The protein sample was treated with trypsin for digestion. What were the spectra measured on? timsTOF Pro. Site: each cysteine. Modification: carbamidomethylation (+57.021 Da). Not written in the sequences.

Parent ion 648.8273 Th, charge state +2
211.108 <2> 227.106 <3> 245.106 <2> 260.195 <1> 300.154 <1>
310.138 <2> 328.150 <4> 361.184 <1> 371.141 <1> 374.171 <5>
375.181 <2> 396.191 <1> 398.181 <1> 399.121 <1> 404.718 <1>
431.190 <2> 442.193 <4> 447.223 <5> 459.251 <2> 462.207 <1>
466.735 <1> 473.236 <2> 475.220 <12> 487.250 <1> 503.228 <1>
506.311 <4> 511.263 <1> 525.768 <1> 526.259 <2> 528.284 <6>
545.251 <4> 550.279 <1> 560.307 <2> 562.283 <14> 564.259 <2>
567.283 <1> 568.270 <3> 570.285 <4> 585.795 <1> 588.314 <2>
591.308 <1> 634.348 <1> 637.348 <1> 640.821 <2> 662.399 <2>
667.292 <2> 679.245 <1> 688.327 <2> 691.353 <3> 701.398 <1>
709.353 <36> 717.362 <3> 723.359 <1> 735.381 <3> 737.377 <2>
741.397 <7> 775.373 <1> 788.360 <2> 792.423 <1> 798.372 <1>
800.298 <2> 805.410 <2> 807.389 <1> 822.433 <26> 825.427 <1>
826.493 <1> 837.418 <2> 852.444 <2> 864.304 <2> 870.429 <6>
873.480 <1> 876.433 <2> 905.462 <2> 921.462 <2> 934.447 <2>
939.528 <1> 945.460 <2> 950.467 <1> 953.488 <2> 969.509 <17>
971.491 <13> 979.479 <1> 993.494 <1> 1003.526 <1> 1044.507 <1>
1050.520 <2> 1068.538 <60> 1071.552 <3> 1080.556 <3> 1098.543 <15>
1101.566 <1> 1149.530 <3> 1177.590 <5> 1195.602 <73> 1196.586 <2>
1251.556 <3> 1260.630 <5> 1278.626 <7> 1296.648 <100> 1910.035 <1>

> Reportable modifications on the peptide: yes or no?
No.

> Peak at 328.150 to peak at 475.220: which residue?
The distance between the peaks is 147.070, which fits the residue mass of phenylalanine (F), 147.068.

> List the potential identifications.
TPEFLFTNAEK
Posterior probability: 99%

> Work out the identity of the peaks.
* 562.28 = y5
* 709.35 = y6
* 822.43 = y7
* 969.51 = y8
* 1098.54 = y9
* 1195.60 = y10
* 328.15 = b3
* 475.22 = b4
* 588.31 = b5
* 735.38 = b6
* 950.47 = b8
* 545.25 = y5-NH3
* 691.35 = y6-H2O
* 805.41 = y7-NH3
* 1080.56 = y9-H2O
* 1177.59 = y10-H2O
* 310.14 = b3-H2O
* 570.29 = b5-H2O
* 717.36 = b6-H2O
* 300.15 = a3
* 447.22 = a4
* 560.31 = a5
* 1296.65 = precursor
* 374.17 = PEF internal